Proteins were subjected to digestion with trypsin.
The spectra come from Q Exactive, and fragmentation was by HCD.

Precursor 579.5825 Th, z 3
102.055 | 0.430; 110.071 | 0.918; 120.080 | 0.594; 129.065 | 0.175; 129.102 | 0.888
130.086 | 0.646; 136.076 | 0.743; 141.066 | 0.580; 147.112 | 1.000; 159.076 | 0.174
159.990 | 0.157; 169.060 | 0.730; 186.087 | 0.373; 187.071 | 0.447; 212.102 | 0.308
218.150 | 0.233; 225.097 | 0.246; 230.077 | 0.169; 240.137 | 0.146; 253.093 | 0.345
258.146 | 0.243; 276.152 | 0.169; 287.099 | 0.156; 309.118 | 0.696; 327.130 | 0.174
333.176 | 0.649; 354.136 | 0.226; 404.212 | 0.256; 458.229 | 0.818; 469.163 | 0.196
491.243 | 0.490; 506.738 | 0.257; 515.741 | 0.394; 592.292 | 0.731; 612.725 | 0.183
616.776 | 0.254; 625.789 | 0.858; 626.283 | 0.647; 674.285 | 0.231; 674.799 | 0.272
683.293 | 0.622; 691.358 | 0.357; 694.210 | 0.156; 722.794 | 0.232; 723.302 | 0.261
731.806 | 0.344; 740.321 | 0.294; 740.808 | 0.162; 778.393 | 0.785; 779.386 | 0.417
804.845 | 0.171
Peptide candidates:
#1 EGANDGYDHSVTSAGEK - 0.99
Molecular formula: C70H105N21O31
Calculated monoisotopic mass: 1735.7285 Da
Precursor mass error: -1.6 ppm
Explained intensity: 74%
Cleavages seen: 14 of 16
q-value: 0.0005
Precursor neutral mass: 1735.726 Da
Order taken from the database: E1-G2, G6-Y7
Ions assigned:
102.055: a1
110.071: immonium H
129.065: GA internal
129.102: y1-H2O
130.086: y1-NH3
136.076: immonium Y
147.112: y1
159.076: a2
169.060: b2-H2O
186.087: AN internal
187.071: b2
225.097: HS internal
230.077: ND internal
253.093: DH internal
258.146: y2-H2O
276.152: y2
287.099: NDG internal
333.176: y3
354.136: b4-H2O
404.212: y4
458.229: y9^2
469.163: b5-H2O
491.243: y5
506.738: y10-H2O^2
515.741: y10^2
592.292: y6
616.776: y12-H2O^2
625.789: y12^2
674.285: y13-H2O^2
683.293: y13^2
691.358: y7
731.806: y14-NH3^2
740.321: y14^2
778.393: y8